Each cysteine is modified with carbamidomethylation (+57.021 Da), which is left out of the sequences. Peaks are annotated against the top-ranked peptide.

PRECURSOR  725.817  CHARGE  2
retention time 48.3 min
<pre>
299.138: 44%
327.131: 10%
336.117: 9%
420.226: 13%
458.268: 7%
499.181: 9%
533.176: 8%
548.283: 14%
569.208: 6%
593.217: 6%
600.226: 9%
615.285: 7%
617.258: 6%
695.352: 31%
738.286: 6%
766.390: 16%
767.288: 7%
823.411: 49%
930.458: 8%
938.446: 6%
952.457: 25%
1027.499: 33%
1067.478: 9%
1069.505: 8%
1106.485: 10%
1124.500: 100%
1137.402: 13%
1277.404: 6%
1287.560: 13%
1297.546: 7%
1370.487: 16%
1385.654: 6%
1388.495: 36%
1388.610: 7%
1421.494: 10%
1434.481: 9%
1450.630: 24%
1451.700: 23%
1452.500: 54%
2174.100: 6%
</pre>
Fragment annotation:
- y3 +CLK, 420.226
- y4 +Q, 548.283
- y5 +F, 695.352
- y6 +A, 766.390
- y7 +G, 823.411
- y8 +E, 952.457
- y9 +D, 1067.478
- y10 +G, 1124.500
- y11 +Y, 1287.560
- b2 +YY, 327.131
- b4 +GD, 499.181
- y10-H2O, 1106.485
- a2, 299.138
- precursor, 1450.630
- YGD internal, 336.117
Proposed sequence: YYGDEGAFQCLK (99%)
Share of listed intensity explained: 55%
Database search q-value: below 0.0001

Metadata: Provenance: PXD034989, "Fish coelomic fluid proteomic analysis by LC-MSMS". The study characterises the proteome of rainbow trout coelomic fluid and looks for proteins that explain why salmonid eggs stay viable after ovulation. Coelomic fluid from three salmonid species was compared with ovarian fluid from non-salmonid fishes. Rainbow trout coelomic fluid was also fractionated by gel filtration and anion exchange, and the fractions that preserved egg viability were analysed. Proteins were subjected to digestion with trypsin. The experiment used timsTOF Pro as its mass spectrometer.